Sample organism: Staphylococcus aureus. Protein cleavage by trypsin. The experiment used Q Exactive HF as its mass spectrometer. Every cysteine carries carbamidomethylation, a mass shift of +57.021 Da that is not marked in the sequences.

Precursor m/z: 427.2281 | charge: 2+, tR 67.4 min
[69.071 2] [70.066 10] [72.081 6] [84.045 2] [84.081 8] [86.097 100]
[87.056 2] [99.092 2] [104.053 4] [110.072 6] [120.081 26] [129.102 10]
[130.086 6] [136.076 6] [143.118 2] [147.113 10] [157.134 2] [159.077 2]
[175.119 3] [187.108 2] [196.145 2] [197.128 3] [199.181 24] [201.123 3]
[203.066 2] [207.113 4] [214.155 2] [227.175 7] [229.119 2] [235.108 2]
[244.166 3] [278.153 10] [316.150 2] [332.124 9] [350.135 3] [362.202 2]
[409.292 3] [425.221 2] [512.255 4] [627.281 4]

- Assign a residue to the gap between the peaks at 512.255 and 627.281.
  The gap comes to 115.026. The residue that fits is aspartate (D), residue mass 115.027.

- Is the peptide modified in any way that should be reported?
  No, none to report.

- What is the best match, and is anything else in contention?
  * LIDSFMK [confident, 98%]

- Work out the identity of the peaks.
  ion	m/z
y1	147.113
y2	278.153
y3	425.221
y4	512.255
y5	627.281
b2	227.175
y1-H2O	129.102
y1-NH3	130.086
a2	199.181
int. ID-CO	201.123
int. DS	203.066
int. SF-CO	207.113
int. ID	229.119
int. SF	235.108
int. IDS	316.150
int. DSF-H2O	332.124
int. DSF	350.135
immonium K-NH3	84.081
immonium L/I	86.097
immonium M	104.053
immonium F	120.081

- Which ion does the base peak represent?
  m/z 86.097, ion immonium L/I, the immonium ion of leucine or isoleucine.

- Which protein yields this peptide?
  Recombination protein RecR (recR, Q932G3), residues 10 to 16.